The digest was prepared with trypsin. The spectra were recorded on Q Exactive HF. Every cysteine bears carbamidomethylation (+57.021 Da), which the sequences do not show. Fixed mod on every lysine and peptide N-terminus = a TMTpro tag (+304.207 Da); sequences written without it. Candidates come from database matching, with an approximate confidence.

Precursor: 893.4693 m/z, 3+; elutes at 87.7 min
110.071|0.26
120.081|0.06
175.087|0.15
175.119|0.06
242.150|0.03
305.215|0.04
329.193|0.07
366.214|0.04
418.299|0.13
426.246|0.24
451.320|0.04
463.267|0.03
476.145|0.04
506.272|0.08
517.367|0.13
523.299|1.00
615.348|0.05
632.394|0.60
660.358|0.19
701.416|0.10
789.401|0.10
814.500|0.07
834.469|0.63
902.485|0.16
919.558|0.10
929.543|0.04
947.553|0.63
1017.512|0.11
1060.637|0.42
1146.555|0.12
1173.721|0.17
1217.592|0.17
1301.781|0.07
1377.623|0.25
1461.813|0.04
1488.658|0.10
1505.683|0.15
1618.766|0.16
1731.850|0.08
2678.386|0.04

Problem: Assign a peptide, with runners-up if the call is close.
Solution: LVDW[Oxidation]IILQCAEDIEHPPPGR (confidence 0.90)

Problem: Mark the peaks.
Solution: 110.071 H immonium | 175.119 y1 | 242.150 LQ internal | 305.215 whole tag | 329.193 y3 | 418.299 b1 | 426.246 y4 | 476.145 CAED internal | 506.272 y5-NH3 | 517.367 b2 | 523.299 y5 | 632.394 b3 | 660.358 y6 | 789.401 y7 | 834.469 b4 | 902.485 y8 | 919.558 a5 | 929.543 b5-H2O | 947.553 b5 | 1017.512 y9 | 1060.637 b6 | 1146.555 y10 | 1173.721 b7 | 1217.592 y11 | 1301.781 b8 | 1377.623 y12 | 1461.813 b9 | 1488.658 y13-NH3 | 1505.683 y13 | 1618.766 y14 | 1731.850 y15 | 2678.386 precursor

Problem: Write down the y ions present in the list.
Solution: y1, y3, y4, y5, y6, y7, y8, y9, y10, y11, y12, y13, y14 and y15.

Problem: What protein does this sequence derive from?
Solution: Transgelin-3 (Tagln3, P37805), residues 30 to 49.

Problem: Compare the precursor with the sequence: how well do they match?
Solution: We calculate m/z 893.4692, so the error is +0.1 ppm.

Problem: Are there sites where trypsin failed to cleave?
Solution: None present.